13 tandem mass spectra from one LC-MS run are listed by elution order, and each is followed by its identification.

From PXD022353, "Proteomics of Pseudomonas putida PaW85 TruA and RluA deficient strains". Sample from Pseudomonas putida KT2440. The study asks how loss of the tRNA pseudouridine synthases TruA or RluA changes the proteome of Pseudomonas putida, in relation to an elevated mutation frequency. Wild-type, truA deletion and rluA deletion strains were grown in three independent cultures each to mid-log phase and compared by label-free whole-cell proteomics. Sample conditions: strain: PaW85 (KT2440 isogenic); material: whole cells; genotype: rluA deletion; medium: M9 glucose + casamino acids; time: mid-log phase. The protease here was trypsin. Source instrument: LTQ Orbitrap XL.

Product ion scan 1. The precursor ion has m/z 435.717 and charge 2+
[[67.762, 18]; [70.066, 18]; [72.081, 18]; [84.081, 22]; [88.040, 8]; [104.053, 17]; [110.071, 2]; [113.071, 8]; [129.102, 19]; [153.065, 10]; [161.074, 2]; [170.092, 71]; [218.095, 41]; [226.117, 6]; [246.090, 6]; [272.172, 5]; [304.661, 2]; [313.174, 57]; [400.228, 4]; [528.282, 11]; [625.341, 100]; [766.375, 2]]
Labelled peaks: y2 +PR 272.17 | y3 +Q 400.23 | y4 +Q 528.28 | y5 +P 625.34 | y5++ 313.17 | b2 +NM 246.09 | y5-NH3++ 304.66 | a2 218.10 | int PQ 226.12 | imm. P 70.07 | imm. M 104.05
Matches: {"NMPQQPR": 0.98}

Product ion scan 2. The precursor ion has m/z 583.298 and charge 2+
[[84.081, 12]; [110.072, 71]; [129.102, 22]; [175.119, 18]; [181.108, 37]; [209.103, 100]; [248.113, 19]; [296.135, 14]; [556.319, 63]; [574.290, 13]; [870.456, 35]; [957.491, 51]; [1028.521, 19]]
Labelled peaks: y1 +R 175.12 | y7 870.46 | y8 +S 957.49 | y9 +A 1028.52 | b2 +HA 209.10 | b3 +S 296.14 | a2 181.11 | precursor-H2O++ 574.29 | imm. H 110.07
Matches: {"HASPYINAHR": 0.90}

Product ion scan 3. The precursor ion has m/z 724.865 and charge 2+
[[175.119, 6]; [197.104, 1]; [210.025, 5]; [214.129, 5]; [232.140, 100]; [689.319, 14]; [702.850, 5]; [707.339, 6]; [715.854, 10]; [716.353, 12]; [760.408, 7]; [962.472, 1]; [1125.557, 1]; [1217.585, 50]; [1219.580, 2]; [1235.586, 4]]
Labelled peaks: y1 +R 175.12 | y2 +G 232.14 | y7 689.32 | b2 +GR 214.13 | b8 760.41 | b13 1217.59 | b2-NH3 197.10 | precursor-H2O++ 715.85 | precursor-NH3++ 716.35
Matches: {"GRAGTGLFPTGSDGR": 0.90}

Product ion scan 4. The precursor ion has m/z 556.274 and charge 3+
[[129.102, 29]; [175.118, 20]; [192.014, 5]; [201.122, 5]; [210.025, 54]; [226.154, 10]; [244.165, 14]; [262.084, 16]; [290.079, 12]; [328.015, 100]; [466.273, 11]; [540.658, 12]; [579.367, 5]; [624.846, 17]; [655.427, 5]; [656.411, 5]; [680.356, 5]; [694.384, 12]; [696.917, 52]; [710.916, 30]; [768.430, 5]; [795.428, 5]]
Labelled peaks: y1 +R 175.12 | y3 +YK 466.27 | y5 +DL 694.38 | y6 +T 795.43 | y10++ 624.85 | b2 +C[Carbamidomethyl]E 290.08 | y11-H2O++ 680.36 | a2 262.08
Matches: {"C[Carbamidomethyl]EEPKDLTDLYKR": 0.99}

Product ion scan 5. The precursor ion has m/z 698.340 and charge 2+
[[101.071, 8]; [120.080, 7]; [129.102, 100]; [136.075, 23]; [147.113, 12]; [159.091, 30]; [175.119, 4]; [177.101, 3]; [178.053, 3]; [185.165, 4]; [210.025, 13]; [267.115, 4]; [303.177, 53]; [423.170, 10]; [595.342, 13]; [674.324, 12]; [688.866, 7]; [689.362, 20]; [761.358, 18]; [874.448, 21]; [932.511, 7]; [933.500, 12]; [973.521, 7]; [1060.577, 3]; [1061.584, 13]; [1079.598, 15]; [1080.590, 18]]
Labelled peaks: y1 +R 175.12 | y5 674.32 | y6 +S 761.36 | y7 +L 874.45 | y8 +V 973.52 | b3 +YMQ 423.17 | a2 267.12 | imm. Q 101.07 | imm. Y 136.08
Matches: {"YMQVLSPELC[Carbamidomethyl]R": 0.99}

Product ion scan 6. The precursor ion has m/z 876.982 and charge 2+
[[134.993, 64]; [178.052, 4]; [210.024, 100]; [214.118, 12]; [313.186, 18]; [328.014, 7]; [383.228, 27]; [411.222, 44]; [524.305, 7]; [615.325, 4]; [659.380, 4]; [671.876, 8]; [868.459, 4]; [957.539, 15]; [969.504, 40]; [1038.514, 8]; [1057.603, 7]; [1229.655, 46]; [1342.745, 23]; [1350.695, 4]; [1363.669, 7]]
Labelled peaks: y5 659.38 | y8 +AQV 957.54 | y11 +GSQ 1229.66 | y11++ 615.33 | y12 +L 1342.75 | y12++ 671.88 | b4 411.22 | b5 +L 524.31 | a4 383.23 | precursor-NH3++ 868.46
Matches: {"[Gln->pyro-Glu]-QSLVLGSQAQVENLRK": 0.90}

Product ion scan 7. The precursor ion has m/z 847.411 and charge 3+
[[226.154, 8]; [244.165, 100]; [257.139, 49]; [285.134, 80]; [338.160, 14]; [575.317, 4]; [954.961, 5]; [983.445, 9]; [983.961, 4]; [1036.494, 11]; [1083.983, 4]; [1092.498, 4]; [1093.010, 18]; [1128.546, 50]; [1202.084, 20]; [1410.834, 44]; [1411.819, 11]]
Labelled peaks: y2 +PK 244.17 | y5 +MSL 575.32 | y18++ 954.96 | y19++ +Y 1036.49 | y21++ +AL 1128.55 | y22++ +F 1202.08 | b2 +HF 285.13 | b18++ 983.45 | b20++ +MS 1092.50 | y2-H2O 226.15 | b3-H2O 338.16 | b20-NH3++ 1083.98 | a2 257.14
Matches: {"HFALYGAVEGGRDYNTVDMSLPK": 0.90}

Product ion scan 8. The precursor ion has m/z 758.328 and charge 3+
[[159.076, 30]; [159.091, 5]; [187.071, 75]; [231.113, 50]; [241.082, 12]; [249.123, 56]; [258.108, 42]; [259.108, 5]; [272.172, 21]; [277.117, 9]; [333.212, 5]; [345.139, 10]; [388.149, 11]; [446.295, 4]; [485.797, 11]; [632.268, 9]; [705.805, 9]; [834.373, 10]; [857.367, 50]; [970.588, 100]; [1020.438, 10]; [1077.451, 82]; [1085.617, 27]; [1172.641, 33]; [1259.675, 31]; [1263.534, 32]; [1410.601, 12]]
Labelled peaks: y2 +PR 272.17 | y8 857.37 | y9 +Y 1020.44 | y10 +G 1077.45 | y11 +W 1263.53 | y11++ 632.27 | y12 +F 1410.60 | y12++ 705.81 | y15++ +GSI 834.37 | b2 +EF 277.12 | b2-H2O 259.11 | b3-H2O 388.15 | a2 249.12 | imm. W 159.09
Matches: {"EFEEAGSIFWGYGGSSC[Carbamidomethyl]HPR": 0.90}
Probable co-eluting peptide: DAASSDPLNTVLSVK (2+), giving b2 187.07 | b3 258.11 | y3 333.21 | b4 345.14 | y4 446.30 | y9 970.59 | y10 1085.62

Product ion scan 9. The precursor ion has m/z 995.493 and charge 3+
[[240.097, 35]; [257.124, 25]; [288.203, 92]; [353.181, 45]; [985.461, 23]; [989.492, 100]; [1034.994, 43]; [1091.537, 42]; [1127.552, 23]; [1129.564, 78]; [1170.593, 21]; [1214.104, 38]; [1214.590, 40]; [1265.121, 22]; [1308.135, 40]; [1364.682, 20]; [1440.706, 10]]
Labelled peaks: y2 +LR 288.20 | y11 1129.56 | y14 +SSH 1440.71 | y19++ 985.46 | y20++ +V 1034.99 | y21++ +L 1091.54 | y23++ +SA 1170.59 | y24++ +S 1214.10 | y26++ +ST 1308.14 | y27++ +L 1364.68 | b2 +QQ 257.12 | b2-NH3 240.10 | b3-NH3 353.18 | precursor-H2O+++ 989.49
Matches: {"QQLSTSSALVDDTVVSSHPDVMAAAADLR": 0.90}

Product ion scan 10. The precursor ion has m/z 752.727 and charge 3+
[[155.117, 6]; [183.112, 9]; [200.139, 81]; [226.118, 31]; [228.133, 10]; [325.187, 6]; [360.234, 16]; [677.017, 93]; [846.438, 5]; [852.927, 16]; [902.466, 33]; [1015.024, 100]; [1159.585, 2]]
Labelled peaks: y3 +KGR 360.23 | y7 846.44 | y10 +EAL 1159.59 | y15++ 852.93 | y16++ +V 902.47 | y18++ +PQ 1015.02 | y18+++ 677.02 | b2 +NI 228.13 | b3 +P 325.19 | a2 200.14 | int PQ 226.12
Matches: {"NIPQVC[Carbamidomethyl]GSLKEALEELDKGR": 0.90}

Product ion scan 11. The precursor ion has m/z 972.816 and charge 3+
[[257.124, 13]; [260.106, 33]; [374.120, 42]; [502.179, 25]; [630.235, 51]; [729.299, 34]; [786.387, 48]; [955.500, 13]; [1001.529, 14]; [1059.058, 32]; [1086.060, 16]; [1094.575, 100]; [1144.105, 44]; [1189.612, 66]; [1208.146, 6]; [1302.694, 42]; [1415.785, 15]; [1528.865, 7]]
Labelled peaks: y12 1189.61 | y13 +L 1302.69 | y14 +I 1415.79 | y15 +L 1528.87 | y20++ 1001.53 | y21++ +D 1059.06 | y22++ +A 1094.58 | y23++ +V 1144.11 | y24++ +Q 1208.15 | b3 +[Gln->pyro-Glu]-QMM 374.12 | b4 +Q 502.18 | b5 +Q 630.24 | b6 +V 729.30 | y22-NH3++ 1086.06 | int QQ 257.12 | int MQ 260.11
Matches: {"[Gln->pyro-Glu]-QMMQQVADTDASVLILGESGTGKEVVAR": 0.90}

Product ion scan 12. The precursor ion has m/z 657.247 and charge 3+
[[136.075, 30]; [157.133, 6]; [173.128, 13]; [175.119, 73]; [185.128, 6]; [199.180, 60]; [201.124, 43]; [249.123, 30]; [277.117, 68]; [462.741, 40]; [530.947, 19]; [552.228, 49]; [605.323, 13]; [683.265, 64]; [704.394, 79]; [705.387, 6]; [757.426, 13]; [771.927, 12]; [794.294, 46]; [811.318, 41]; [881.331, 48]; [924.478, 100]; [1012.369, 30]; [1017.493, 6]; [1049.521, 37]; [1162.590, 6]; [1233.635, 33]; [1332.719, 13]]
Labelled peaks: y1 +R 175.12 | y4 +MMD 552.23 | y5 +M 683.27 | y6 +Q 811.32 | b6 794.29 | b7 +S 881.33 | b8 +M 1012.37
Matches: {"RMDMMESMM[Oxidation]QMMMDR": 0.95}

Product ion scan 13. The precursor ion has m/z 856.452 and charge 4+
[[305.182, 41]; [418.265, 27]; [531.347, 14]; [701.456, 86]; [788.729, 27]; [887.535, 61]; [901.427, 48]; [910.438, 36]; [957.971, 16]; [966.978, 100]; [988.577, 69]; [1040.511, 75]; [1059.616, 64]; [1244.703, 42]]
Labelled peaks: y3 +TGK 305.18 | y4 +L 418.27 | y5 +L 531.35 | y7 +GL 701.46 | y8 +W 887.54 | y9 +T 988.58 | y10 +A 1059.62 | y12 +NA 1244.70 | b17++ 910.44 | b18++ +L 966.98 | b19++ +F 1040.51 | b22+++ +VNA 788.73 | b17-H2O++ 901.43 | b18-H2O++ 957.97
Matches: {"DKISTGNWQPHLGNSPSLFVNAATWGLLLTGK": 0.90}